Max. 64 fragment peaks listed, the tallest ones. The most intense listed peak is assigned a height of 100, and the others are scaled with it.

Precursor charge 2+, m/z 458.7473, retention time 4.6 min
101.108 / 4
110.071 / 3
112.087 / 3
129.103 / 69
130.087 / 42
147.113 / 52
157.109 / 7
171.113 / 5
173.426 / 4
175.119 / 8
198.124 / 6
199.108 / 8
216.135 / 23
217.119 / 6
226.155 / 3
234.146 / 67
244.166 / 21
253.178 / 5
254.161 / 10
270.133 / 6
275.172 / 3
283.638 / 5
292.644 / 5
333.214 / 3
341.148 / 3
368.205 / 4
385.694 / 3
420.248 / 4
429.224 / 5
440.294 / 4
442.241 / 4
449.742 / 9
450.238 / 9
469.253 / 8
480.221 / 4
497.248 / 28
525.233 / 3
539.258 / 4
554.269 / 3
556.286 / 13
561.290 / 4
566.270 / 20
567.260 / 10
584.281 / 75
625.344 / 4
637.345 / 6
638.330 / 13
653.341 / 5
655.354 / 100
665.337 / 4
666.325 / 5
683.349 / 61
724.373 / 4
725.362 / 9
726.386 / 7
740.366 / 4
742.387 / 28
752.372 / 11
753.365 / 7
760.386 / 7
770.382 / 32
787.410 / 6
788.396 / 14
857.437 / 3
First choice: RPNESVSK (high)
Modifications: none; Bonds covered: 7 of 7; Observed mass: 915.480 Da; Order taken from the database: none
Interpreted peaks: 101.108 is imm. K; 112.087 is imm. R-NH3; 129.103 is y1-H2O; 130.087 is y1-NH3; 147.113 is y1; 216.135 is y2-H2O; 217.119 is y2-NH3; 234.146 is y2; 254.161 is b2; 283.638 is b5-H2O 2+; 292.644 is b5 2+; 333.214 is y3; 341.148 is int(PNE); 368.205 is b3; 385.694 is b7 2+; 420.248 is y4; 449.742 is precursor-H2O 2+; 450.238 is precursor-NH3 2+; 469.253 is a4; 480.221 is b4-NH3; 497.248 is b4; 556.286 is a5; 566.270 is b5-H2O; 584.281 is b5; 655.354 is a6; 665.337 is b6-H2O; 666.325 is b6-NH3; 683.349 is b6; 742.387 is a7; 752.372 is b7-H2O; 760.386 is y7; 770.382 is b7

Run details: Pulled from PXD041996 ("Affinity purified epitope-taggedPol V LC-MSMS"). The sample under study is from Arabidopsis thaliana. Sample conditions: strain: T87 cell line; material: cultured cells; genotype: stably expressing 3xFLAG-10xHis-NRPE1 and GFP; extract: anti-FLAG affinity purified Pol V complex; medium: JPL3 medium. The protein sample was treated with trypsin for digestion. Fragmentation by HCD; spectra measured on Q Exactive.